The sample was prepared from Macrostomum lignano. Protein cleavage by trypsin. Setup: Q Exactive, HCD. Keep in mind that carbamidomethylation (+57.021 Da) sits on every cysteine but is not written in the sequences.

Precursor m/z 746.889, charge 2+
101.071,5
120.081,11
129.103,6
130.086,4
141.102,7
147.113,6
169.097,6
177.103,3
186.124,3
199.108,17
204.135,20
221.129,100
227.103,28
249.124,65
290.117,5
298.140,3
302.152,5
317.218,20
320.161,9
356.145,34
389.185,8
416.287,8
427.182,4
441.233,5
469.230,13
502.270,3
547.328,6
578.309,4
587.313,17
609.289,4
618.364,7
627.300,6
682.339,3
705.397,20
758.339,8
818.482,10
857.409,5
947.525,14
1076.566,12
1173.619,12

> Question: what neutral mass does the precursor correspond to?
First m/z − 1.00728, then × 2: 1491.763 Da.

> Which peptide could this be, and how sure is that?
TFAPEEISAMVLGK (99%)

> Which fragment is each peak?
imm F at 120.081; y1-H2O at 129.103; y1-NH3 at 130.086; int(AP-CO) at 141.102; y1 at 147.113; int(AP) at 169.097; y2-H2O at 186.124; int(PE-CO) at 199.108; y2 at 204.135; a2 at 221.129; int(PE) at 227.103; b2 at 249.124; int(SAM) at 290.117; int(APE) at 298.140; b3-H2O at 302.152; y3 at 317.218; b3 at 320.161; int(PEE) at 356.145; int(SAMV) at 389.185; y4 at 416.287; int(APEE) at 427.182; int(PEEI) at 469.230; y5 at 547.328; y11-H2O^2 at 578.309; y11^2 at 587.313; y6 at 618.364; int(PEEISA) at 627.300; y7 at 705.397; y8 at 818.482; b8-H2O at 857.409; y9 at 947.525; y10 at 1076.566; y11 at 1173.619